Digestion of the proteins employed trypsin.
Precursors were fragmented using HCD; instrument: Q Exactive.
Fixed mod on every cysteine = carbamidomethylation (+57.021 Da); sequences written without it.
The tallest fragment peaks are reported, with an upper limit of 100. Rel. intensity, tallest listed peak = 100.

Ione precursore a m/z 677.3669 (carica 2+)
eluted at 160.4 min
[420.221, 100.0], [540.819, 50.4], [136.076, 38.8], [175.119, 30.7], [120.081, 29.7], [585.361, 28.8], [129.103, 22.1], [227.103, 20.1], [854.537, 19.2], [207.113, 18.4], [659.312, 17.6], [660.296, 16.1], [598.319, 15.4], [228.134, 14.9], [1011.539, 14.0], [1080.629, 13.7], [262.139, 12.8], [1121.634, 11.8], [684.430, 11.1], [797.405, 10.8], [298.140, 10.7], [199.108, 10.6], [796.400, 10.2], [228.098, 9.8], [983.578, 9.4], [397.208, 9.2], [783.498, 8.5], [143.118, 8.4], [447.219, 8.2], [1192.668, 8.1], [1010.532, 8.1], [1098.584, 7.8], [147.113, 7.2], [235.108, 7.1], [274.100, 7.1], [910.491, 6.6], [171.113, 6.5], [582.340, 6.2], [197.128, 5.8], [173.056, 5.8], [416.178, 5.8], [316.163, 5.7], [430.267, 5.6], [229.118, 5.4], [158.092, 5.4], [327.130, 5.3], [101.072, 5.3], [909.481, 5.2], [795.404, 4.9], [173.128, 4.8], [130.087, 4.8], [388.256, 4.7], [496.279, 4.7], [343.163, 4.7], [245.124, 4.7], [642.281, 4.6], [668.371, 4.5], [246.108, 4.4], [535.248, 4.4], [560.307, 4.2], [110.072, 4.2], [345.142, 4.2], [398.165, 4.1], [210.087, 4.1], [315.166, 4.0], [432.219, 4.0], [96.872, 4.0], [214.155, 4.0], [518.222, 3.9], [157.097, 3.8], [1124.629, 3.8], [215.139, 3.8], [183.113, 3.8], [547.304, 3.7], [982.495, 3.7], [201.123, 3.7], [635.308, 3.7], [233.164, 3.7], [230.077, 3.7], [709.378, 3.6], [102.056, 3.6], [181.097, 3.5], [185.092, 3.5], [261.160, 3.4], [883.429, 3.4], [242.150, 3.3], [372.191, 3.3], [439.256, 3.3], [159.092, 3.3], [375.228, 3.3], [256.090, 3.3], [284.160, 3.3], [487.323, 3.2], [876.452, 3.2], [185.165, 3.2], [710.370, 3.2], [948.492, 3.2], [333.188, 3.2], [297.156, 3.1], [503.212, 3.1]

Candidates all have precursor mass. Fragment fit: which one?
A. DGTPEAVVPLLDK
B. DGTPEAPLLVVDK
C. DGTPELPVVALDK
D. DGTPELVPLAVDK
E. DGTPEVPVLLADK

A

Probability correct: 99%
Interpreted peaks: immonium E (102.056), y_1-H2O (129.103), y_1-NH3 (130.087), y_1 (147.113), b_2 (173.056), a_3 (246.108), b_3-H2O (256.090), y_2 (262.139), b_3 (274.100), PEA internal (298.140), y_3 (375.228), PEAV internal (397.208), PLLD internal (439.256), PEAVV internal (496.279), y_10²⁺ (540.819), y_11-H2O²⁺ (582.340), y_5 (585.361), y_6 (684.430), y_7 (783.498), y_8 (854.537), y_9 (983.578), y_10 (1080.629)